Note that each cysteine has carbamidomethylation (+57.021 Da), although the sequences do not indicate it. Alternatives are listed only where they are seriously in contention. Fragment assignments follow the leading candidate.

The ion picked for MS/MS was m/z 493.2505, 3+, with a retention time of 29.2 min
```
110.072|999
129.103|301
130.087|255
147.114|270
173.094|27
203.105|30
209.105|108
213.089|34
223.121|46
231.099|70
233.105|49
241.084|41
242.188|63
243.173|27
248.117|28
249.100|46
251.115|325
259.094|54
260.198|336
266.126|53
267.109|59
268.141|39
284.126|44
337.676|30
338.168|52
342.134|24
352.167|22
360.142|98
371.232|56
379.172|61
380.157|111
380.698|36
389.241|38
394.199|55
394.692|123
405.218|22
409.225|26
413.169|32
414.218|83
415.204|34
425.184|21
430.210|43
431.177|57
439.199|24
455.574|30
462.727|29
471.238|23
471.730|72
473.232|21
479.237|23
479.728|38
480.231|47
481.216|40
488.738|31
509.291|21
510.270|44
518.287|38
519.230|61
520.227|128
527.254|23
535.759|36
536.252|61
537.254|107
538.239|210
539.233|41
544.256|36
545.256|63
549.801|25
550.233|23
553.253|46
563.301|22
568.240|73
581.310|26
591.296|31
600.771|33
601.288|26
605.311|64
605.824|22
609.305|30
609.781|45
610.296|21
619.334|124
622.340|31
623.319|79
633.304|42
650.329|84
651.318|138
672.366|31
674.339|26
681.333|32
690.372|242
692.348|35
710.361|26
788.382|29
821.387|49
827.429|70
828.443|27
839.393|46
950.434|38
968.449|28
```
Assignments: 147.114 y1, 260.198 y2, 389.241 y3, 518.287 y4, 619.334 y5, 690.372 y6, 827.429 y7, 414.218 y7++, 549.801 y10++, 481.216 b4, 538.239 b5, 651.318 b6, 788.382 b7, 394.692 b7++, 430.210 b8++, 545.256 b10++, 609.781 b11++, 129.103 y1-H2O, 130.087 y1-NH3, 242.188 y2-H2O, 243.173 y2-NH3, 371.232 y3-H2O, 672.366 y6-H2O, 405.218 y7-H2O++, 605.311 y11-NH3++, 520.227 b5-H2O, 471.730 b9-H2O++, 536.252 b10-H2O++, 600.771 b11-H2O++, 173.094 int AT, 203.105 int TE-CO, 209.105 int HA, 213.089 int TE-H2O, 231.099 int TE, 241.084 int EE-H2O, 259.094 int EE, 266.126 int HQ, 342.134 int TEE-H2O, 360.142 int TEE, 431.177 int ATEE, 439.199 int HATE, 110.072 H immonium
Putative IDs:
  [+43.0058]-AHQTGIHATEELK: good
Modified residues: carbamylation on the N-terminus
Formula: C62H100N20O22
Mass error: -1.6 ppm
Bond coverage: 10 of 12
From protein: Twinfilin-2 (TWF2, Q6IBS0)
Protein positions: 2-14
Taxon: Homo sapiens
Precursor neutral mass: 1476.730 Da
Order not fixed by the main ion series: A1-Q3

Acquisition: Species sampled: Homo sapiens. Digestion: trypsin. Fragmentation: HCD.